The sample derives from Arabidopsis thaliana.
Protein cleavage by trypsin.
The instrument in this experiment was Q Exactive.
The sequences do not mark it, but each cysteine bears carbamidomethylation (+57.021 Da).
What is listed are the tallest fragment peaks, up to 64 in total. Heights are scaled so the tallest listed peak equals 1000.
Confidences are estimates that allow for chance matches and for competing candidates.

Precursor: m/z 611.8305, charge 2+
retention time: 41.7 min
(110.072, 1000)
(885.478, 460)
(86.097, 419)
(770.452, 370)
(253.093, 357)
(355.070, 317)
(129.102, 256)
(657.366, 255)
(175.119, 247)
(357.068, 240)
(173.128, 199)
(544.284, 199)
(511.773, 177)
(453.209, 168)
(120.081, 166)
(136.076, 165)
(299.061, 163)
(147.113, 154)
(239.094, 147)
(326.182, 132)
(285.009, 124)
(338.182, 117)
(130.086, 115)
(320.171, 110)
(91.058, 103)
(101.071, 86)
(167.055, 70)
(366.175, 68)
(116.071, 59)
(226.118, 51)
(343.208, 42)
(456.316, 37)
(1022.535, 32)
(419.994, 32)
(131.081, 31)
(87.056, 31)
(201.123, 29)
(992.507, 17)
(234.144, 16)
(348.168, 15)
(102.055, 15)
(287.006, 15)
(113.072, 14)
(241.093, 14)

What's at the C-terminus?
Arginine, symbol R.

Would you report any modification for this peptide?
None.

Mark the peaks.
y1 175.119; y3 343.208; y5 544.284; y6 657.366; y7 770.452; y8 885.478; y9 1022.535; y9++ 511.773; b2 201.123; b3 338.182; b4 453.209; y3-NH3 326.182; b3-H2O 320.171; a2 173.128; internal HD 253.093; internal LHD 366.175; Imm-L/I 86.097; Imm-N 87.056; Imm-H 110.072

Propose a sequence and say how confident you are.
SLHDIISNPAR [99%]